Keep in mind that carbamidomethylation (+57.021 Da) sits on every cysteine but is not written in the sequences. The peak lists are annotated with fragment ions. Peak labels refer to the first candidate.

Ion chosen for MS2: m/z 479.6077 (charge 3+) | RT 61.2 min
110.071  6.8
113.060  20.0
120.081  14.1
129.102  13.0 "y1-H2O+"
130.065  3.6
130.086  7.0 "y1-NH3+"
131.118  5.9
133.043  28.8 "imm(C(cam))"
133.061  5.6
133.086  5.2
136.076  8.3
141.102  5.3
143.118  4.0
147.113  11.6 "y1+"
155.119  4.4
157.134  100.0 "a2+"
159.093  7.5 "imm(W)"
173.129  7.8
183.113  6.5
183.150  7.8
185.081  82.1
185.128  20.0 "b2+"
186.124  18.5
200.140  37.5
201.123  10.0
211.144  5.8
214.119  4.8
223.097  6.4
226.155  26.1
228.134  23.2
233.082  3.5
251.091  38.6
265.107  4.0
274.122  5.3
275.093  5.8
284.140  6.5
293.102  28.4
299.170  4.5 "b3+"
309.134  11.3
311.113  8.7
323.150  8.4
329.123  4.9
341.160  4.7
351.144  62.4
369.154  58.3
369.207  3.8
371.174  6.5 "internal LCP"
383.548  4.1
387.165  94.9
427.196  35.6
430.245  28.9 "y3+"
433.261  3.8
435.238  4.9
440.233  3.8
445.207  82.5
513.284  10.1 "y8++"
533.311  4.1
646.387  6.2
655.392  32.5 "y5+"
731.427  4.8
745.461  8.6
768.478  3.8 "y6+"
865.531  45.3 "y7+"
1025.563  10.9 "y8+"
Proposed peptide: AINLCPLPKPWK
Confidence in the match: near certain
PTMs: only the fixed ones | Elemental formula: C68H109N17O15S | Calculated monoisotopic mass: 1435.8010 Da | Error: +0.2 ppm | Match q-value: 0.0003 | Organism: Homo sapiens | Peptide ends: one end was not made by the enzyme | Order not fixed by the main ion series: A1-I2, P8-K9, P10-W11

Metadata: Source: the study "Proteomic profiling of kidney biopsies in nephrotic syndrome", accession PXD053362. The sample was sourced from Homo sapiens. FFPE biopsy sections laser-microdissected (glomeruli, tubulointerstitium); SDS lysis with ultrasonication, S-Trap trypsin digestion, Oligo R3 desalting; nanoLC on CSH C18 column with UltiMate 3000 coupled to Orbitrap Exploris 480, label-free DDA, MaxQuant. Digestion protease: trypsin. Note that the data were acquired on Orbitrap Exploris 480 with HCD fragmentation.